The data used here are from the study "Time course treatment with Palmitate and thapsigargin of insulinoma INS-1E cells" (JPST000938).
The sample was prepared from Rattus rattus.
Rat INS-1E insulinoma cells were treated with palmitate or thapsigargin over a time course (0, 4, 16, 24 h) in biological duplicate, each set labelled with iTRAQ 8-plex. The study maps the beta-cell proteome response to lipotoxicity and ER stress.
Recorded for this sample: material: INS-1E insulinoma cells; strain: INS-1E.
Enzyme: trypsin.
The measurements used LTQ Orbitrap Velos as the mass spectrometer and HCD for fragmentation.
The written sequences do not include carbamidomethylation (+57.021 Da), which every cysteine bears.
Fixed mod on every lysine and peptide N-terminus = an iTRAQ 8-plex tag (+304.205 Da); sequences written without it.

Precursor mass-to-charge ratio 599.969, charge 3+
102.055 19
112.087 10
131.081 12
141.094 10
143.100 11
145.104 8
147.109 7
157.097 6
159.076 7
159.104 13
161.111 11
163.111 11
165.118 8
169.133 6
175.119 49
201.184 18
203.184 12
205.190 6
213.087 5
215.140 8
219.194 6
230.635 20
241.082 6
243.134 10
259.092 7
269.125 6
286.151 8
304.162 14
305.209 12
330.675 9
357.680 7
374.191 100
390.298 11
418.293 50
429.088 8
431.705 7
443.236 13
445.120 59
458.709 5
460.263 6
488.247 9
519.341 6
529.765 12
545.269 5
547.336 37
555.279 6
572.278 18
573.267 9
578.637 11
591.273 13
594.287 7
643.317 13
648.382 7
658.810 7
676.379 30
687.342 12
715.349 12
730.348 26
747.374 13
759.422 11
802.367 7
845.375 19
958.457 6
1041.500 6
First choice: IEEM[Oxidation]LDSAERER
Confidence: 0.99
Modified residues: oxidation on M4 | Molecular formula: C66[13C]7H124N21[15N]O28S | Calculated mass: 1796.8881 Da | Backbone bonds with an ion: 10 of 11 | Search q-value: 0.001 | Observed mass: 1796.885 Da
Explained peaks: E immonium at 102.055; R-NH3 immonium at 112.087; int. SA-CO at 131.081; int. SA at 159.076; y1 at 175.119; y3^2 at 230.635; int. EE-H2O at 241.082; int. EE at 259.092; y2-H2O at 286.151; y2 at 304.162; cleaved tag at 305.209; y5^2 at 330.675; y6^2 at 374.191; a1 at 390.298; b1 at 418.293; y7^2 at 431.705; y3-NH3 at 443.236; y3 at 460.263; y8^2 at 488.247; a2 at 519.341; b2 at 547.336; y4-NH3 at 572.278; prec-CH4SO^3 at 578.637; y5-NH3 at 643.317; a3 at 648.382; b3 at 676.379; y6-NH3 at 730.348; y6 at 747.374; b4-CH4SO at 759.422; y7-NH3 at 845.375; y8-NH3 at 958.457